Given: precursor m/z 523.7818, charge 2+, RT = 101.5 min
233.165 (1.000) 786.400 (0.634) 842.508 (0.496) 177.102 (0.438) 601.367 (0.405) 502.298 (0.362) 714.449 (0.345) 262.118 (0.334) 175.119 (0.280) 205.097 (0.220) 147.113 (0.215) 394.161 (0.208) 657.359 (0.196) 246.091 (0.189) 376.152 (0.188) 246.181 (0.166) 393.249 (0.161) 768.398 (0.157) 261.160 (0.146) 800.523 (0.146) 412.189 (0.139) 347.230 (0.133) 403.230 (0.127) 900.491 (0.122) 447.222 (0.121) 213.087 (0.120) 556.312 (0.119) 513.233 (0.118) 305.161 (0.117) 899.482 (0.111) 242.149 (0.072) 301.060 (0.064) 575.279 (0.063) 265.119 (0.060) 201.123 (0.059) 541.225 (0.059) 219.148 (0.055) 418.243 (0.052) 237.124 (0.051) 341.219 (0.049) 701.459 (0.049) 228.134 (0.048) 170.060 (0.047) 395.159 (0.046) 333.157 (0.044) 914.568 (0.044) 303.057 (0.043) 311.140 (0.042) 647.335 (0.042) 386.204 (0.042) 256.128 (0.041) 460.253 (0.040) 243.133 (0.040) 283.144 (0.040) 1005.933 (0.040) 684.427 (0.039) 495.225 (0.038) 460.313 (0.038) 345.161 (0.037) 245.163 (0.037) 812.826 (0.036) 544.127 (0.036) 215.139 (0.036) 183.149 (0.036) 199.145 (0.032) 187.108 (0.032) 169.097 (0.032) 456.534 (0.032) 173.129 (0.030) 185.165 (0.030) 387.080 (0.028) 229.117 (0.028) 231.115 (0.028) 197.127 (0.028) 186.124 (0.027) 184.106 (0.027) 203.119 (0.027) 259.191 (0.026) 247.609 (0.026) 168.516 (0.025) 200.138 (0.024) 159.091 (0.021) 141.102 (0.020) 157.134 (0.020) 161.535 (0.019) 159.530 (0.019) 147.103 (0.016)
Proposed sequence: FIETYFVK
Confidence: confident
Modified residues: none | Formula: C53H75N9O13 | Matched intensity: 37% | Cleavages seen: 7 of 7 | From protein: Glycosyl transferase (B9G79_10290, A0A1Z3N8Z8) | Location: 237-244 | Order not shown by the fragments: none
Annotation: 147.113 y1 | 246.181 y2 | 393.249 y3 | 556.312 y4 | 657.359 y5 | 786.400 y6 | 899.482 y7 | 261.160 b2 | 768.398 y6-H2O | 233.165 a2 | 376.152 int ETY-H2O | 394.161 int ETY | 412.189 int TYF | 541.225 int ETYF | 900.491 y7 M+1
Apparently also in the isolation window: GFGALVVVER, 2+, precursor 523.80. Ions: 175.119 y1 | 205.097 b2 | 262.118 b3 | 333.157 b4 | 403.230 y3 | 502.298 y4 | 601.367 y5 | 714.449 y6 | 842.508 y8

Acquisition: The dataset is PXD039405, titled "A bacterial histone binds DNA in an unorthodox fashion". Sample conditions: organism: Bdellovibrio bacteriovorus; material: cells; extract: whole cell extract; method: Q Exactive, HCD, 120 min gradient. enzyme=trypsin. The fragmentation method was HCD.